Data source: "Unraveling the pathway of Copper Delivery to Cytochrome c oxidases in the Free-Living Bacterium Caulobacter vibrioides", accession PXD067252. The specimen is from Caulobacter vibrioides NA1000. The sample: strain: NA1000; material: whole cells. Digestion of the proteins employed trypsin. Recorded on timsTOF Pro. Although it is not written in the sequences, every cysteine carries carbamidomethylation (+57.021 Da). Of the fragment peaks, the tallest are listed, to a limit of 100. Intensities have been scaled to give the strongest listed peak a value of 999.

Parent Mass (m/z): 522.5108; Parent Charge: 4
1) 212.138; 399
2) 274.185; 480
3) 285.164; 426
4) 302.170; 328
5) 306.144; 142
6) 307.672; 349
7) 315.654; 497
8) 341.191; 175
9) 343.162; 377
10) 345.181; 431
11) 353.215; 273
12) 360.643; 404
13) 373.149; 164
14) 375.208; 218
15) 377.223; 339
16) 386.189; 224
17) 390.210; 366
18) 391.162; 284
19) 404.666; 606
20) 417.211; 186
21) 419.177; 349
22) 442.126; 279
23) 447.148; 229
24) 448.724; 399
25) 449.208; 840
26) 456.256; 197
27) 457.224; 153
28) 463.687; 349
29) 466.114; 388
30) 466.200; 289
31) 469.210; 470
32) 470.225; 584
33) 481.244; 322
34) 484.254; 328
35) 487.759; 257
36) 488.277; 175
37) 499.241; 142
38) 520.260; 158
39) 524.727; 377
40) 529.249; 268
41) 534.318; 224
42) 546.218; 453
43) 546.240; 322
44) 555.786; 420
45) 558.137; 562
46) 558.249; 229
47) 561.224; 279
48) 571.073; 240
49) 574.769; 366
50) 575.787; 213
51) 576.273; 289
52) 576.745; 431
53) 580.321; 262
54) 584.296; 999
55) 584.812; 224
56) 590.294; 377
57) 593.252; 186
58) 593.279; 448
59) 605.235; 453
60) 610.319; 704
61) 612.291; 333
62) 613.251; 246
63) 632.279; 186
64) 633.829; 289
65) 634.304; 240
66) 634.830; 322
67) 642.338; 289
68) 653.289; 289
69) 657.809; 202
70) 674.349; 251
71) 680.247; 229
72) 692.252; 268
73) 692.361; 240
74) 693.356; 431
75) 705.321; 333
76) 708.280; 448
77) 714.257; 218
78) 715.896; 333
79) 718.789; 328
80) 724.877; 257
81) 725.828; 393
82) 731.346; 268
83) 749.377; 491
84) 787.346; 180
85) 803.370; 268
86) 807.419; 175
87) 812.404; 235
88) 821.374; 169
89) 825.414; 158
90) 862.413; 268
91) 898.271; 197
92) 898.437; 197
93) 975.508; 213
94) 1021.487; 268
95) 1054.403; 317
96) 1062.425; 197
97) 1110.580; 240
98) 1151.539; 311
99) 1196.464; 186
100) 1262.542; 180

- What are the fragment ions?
  341.191 = y3+, 593.279 = y5+, 692.361 = y6+, 749.377 = y7+, 448.724 = y8++, 499.241 = y9++, 1110.580 = y10+, 555.786 = y10++, 584.296 = y11++, 633.829 = y12++, 302.170 = b3+, 449.208 = b4+, 821.374 = b7+, 575.787 = y11-NH3++, 610.319 = b6-CH4SO+, 803.370 = b7-H2O+, 807.419 = b15-H2O++

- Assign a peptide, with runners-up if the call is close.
  STIM[Oxidation]PQFVGLTFGVHN[Deamidated]GHK
Certainty: 85%

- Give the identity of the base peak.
  Ion y11++ is the peak at m/z 584.296: the last 11 residues (GLTFGVHNGHK), charge 2+.

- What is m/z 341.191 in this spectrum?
  m/z 341.191 represents y3+, namely the last 3 residues (GHK), charge 1+.

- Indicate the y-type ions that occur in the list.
  y3, y5, y6, y7, y8, y9, y10, y11 and y12.

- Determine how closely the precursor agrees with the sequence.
  Computed m/z 522.5149, giving -7.9 ppm error.